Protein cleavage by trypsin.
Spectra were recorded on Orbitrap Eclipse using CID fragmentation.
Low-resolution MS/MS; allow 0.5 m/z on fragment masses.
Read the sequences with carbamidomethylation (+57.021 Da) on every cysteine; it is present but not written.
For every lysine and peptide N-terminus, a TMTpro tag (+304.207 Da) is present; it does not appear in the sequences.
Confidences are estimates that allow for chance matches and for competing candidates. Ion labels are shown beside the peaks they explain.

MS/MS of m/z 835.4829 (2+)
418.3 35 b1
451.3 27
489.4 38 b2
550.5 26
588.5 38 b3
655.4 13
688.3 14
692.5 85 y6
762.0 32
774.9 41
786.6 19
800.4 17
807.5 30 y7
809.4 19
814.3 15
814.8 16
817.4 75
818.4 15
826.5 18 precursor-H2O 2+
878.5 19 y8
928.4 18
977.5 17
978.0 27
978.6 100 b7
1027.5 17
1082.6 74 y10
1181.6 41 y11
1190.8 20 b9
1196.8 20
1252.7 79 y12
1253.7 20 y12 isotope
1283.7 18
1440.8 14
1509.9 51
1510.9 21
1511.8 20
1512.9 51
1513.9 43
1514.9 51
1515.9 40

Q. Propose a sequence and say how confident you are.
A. LAVGFADLVGFTR
ID confidence: 0.99

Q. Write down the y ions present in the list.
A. y6, y7, y8, y10, y11 and y12.

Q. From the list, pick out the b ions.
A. b1, b2, b3, b7 and b9.

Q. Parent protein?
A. Adenylate/guanylate cyclase domain-containing protein (J4032_04990, A0ABY3WHL8), residues 250 to 262 (not unique: other genes encoding it, 1).

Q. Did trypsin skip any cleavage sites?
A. Missed sites: 0.